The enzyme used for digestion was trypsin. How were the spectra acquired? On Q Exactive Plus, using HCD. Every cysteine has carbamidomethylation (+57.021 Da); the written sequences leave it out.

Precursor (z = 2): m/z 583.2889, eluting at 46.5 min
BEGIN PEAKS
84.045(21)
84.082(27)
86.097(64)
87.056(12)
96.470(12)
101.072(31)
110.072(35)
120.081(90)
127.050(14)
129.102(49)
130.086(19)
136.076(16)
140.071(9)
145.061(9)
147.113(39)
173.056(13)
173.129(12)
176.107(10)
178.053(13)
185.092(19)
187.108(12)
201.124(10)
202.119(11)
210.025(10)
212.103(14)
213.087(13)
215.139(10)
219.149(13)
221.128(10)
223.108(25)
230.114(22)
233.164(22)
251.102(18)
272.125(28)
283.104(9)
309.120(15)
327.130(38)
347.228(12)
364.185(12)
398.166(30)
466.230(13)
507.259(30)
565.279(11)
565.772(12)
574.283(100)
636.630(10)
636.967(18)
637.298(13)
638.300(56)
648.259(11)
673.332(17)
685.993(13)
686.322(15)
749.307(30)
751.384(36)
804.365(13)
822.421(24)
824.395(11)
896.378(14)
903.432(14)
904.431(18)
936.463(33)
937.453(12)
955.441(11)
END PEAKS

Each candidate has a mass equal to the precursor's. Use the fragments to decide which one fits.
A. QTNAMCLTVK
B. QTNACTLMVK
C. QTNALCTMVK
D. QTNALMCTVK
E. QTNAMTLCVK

Candidate D. b and y ions that find a matching peak: 6 for A, 5 for B, 6 for C, 8 for D and 5 for E.

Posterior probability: 99%
Ion assignments: 84.045 imm(Q-NH3); 84.082 imm(K-NH3); 86.097 imm(L/I); 87.056 imm(N); 101.072 a1+; 129.102 y1-H2O+; 130.086 y1-NH3+; 147.113 y1+; 173.129 TV-CO internal; 201.124 TV internal; 202.119 a2+; 212.103 b2-H2O+; 213.087 b2-NH3+; 230.114 b2+; 327.130 b3-NH3+; 347.228 y3+; 398.166 b4-NH3+; 507.259 y4+; 574.283 precursor-H2O++; 638.300 y5+; 751.384 y6+; 822.421 y7+; 936.463 y8+